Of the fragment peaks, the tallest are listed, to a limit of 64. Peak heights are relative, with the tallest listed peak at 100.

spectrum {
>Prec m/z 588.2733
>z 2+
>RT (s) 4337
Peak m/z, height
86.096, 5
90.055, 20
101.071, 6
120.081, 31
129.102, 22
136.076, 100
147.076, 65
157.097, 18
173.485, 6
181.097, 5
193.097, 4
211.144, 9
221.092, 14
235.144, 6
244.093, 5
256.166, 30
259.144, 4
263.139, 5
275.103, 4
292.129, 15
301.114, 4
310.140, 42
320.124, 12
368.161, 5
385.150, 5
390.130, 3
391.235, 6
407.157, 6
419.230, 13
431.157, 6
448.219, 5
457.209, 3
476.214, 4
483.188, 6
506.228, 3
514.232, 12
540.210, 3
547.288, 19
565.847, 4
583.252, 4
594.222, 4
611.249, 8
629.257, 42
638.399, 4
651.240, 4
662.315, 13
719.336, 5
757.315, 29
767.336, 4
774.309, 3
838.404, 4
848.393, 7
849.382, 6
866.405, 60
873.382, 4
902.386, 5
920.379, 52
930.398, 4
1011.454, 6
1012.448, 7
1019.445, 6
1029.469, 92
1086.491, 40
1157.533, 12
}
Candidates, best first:
1. GVVYQDGFYGA - 99%
Elemental formula: C55H74N12O17; Share of listed intensity explained: 88%; Bonds covered: 9 of 10; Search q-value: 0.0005; Measured neutral mass: 1174.532 Da; Order not shown by the fragments: G1-V2
Peak identities:
90.055	y1
101.071	imm(Q)
120.081	imm(F)
129.102	a2
136.076	imm(Y)
147.076	y2
157.097	b2
193.097	int YG-CO
221.092	int YG
235.144	int VY-CO
244.093	int QD
256.166	b3
263.139	int VY
292.129	y3-H2O
301.114	int QDG
310.140	y3
320.124	int DGF
368.161	int GFY
391.235	a4
407.157	int YQD
419.230	b4
457.209	y4
483.188	int DGFY
506.228	int VYQD
514.232	y5
547.288	b5
611.249	y6-H2O
629.257	y6
662.315	b6
719.336	b7
757.315	y7
838.404	a8
848.393	b8-H2O
849.382	b8-NH3
866.405	b8
920.379	y8
1011.454	b9-H2O
1012.448	b9-NH3
1019.445	y9
1029.469	b9
1086.491	b10

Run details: Biological source: Homo sapiens. Sample conditions: run type: fraction series; strain: SK-N-MC expressing HLA-A*02:01; material: cells; health: Ewing sarcoma; treatment: untreated; extract: HLA class I peptides (bb7.2 immunoprecipitation); fraction: 9. The peptides were measured without protease digestion. What were the spectra measured on? Orbitrap Fusion.